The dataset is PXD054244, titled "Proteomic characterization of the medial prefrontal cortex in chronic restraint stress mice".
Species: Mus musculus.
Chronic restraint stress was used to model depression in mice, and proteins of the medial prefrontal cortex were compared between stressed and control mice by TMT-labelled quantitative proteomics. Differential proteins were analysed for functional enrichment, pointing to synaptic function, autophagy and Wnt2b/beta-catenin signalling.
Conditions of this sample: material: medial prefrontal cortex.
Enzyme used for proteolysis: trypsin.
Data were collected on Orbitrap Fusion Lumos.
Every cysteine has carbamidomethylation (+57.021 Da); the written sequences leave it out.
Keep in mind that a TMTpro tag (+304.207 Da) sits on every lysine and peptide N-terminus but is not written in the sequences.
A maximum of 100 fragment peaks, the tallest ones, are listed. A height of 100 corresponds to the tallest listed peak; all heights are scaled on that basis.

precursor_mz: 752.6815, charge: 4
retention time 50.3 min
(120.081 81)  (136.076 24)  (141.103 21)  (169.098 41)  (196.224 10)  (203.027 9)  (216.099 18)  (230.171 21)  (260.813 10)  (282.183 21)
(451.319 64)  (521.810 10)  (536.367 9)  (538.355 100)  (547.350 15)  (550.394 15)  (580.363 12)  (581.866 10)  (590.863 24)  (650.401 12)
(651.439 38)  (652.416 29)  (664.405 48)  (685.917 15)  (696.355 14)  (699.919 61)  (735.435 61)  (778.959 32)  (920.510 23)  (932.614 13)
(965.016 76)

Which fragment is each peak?
y2 = 538.355, imm F = 120.081, b12++ = 965.016, y1 = 451.319, b7++ = 699.919, b8++ = 735.435, b6++ = 664.405, int PA = 169.098, y3 = 651.439, b9++ = 778.959, b5++ = 590.863, int PAL = 282.183, int PA-CO = 141.103, int SQ = 216.099, b4++ = 547.350, y6 = 932.614, b5-H2O++ = 581.866

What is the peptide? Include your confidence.
* NKIESFAASQEDFPALLSK (prob. 0.99)

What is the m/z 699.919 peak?
m/z: 699.919 | Ion: b7++ | Description: the first 7 residues (NKIESFA), charge 2+

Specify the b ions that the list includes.
b4, b5, b6, b7, b8, b9 and b12.

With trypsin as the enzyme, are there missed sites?
Yes; the enzyme missed 1, after K2.